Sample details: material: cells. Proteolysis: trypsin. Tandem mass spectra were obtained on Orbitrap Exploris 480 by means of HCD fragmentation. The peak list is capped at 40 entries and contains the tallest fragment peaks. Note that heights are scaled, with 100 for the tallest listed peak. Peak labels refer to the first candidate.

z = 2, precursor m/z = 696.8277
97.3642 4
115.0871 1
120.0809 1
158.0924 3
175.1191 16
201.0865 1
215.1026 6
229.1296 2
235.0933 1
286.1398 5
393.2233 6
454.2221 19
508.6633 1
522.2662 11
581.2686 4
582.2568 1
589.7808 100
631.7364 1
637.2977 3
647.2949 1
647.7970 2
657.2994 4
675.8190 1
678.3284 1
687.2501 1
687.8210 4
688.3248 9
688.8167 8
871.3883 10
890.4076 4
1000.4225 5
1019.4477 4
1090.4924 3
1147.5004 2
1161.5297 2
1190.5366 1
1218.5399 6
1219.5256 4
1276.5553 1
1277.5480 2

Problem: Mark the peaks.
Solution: 175.1191: y1 | 393.2233: y3 | 522.2662: y4 | 637.2977: y5 | 454.2221: y7 2+ | 589.7808: y10 2+ | 647.2949: y11 2+ | 215.1026: b2 | 286.1398: b3 | 871.3883: b8 | 1147.5004: b10 | 1218.5399: b11 | 158.0924: y1-NH3 | 229.1296: y2-NH3 | 890.4076: y7-NH3 | 1019.4477: y8-NH3 | 1090.4924: y9-NH3 | 1161.5297: y10-NH3 | 581.2686: y10-NH3 2+ | 1276.5553: y11-NH3 | 582.2568: b6-H2O | 1190.5366: a11 | 687.8210: p-H2O 2+ | 201.0865: int AE | 120.0809: F immonium | 647.7970: y11 2+ isotope | 1277.5480: y11-NH3 isotope

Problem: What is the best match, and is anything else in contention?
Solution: VDAAENRDEFAR
Confidence in the match: 99%

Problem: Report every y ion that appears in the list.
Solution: y1, y3, y4, y5, y7, y10 and y11.